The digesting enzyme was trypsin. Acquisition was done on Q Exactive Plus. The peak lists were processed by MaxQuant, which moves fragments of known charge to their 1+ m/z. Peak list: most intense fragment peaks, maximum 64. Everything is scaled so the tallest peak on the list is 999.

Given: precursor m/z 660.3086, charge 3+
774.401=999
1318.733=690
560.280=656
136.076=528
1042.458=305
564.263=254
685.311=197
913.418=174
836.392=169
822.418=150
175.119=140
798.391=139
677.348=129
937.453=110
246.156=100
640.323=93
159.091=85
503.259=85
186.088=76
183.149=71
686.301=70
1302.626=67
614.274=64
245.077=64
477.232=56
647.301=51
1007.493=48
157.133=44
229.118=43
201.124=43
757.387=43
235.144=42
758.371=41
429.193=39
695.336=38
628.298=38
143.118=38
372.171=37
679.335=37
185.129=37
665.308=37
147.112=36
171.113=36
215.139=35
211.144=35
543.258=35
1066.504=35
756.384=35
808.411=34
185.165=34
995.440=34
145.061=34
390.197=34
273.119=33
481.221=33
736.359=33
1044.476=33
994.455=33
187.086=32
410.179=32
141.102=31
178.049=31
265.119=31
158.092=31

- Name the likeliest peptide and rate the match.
  SFHGANALDEYPLSSNEK
Assignment confidence: confident, 99%

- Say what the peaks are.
  136.08 is immonium Y, 147.11 is y1, 157.13 is int. AL-CO, 158.09 is int. AN-CO, 183.15 is int. PL-CO, 185.13 is int. AL, 186.09 is int. AN, 187.09 is y3-NH3(2+), 201.12 is int. LS, 211.14 is int. PL, 229.12 is int. LD, 245.08 is int. DE, 372.17 is b3, 390.20 is y3, 429.19 is b4, 477.23 is y4, 564.26 is y5, 614.27 is b6, 628.30 is int. PLSSNE, 677.35 is y6, 685.31 is b7, 756.38 is y7-H2O, 757.39 is y7-NH3, 774.40 is y7, 798.39 is b8, 913.42 is b9, 937.45 is y8, 1042.46 is b10, 1066.50 is y9

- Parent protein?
  Phosphopantetheinyl transferase (HWQ14_05070, A0A7H8UBD1), residues 111 to 128; the same sequence is also encoded elsewhere (other genes: 1).

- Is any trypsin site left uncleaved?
  No missed sites.

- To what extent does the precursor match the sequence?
  The deviation from the calculated m/z of 660.3096 is -1.4 ppm.

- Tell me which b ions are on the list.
  b3, b4, b6, b7, b8, b9 and b10.